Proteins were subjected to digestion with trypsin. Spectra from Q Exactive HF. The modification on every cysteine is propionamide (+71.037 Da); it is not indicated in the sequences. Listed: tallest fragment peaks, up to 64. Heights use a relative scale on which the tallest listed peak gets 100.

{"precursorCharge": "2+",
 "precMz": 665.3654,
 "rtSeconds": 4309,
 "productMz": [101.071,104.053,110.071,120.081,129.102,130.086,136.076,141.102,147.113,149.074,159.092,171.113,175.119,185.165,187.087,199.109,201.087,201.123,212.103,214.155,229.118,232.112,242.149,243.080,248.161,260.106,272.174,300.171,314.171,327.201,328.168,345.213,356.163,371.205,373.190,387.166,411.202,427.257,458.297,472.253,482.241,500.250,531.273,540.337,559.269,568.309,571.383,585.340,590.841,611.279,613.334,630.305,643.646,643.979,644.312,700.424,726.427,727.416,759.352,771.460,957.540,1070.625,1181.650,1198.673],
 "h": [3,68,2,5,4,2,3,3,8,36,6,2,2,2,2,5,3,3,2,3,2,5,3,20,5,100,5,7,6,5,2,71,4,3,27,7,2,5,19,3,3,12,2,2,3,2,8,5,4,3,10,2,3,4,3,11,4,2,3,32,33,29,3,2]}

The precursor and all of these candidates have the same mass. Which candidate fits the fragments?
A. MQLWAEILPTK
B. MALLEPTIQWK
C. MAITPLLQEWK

Best fit: A
Matched b and y fragment ions: 15 for A, 2 for B and 2 for C.

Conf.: confident
Fragment matches:
101.071,Imm-Q
104.053,Imm-M
129.102,y1-H2O
130.086,y1-NH3
147.113,y1
159.092,Imm-W
171.113,int PT-CO
199.109,int PT
201.087,int AE
214.155,int QL-CO
232.112,a2
242.149,int QL
243.080,b2-NH3
248.161,y2
260.106,b2
272.174,int LW-CO
300.171,int LW
314.171,int AEI
327.201,y3-H2O
345.213,y3
356.163,b3-NH3
371.205,int LWA
373.190,b3
387.166,int WAE
427.257,int AEIL
458.297,y4
500.250,int LWAE
531.273,a4
559.269,b4
571.383,y5
590.841,y10-H2O++
630.305,b5
700.424,y6
759.352,b6
771.460,y7
957.540,y8
1070.625,y9
1181.650,y10-NH3
1198.673,y10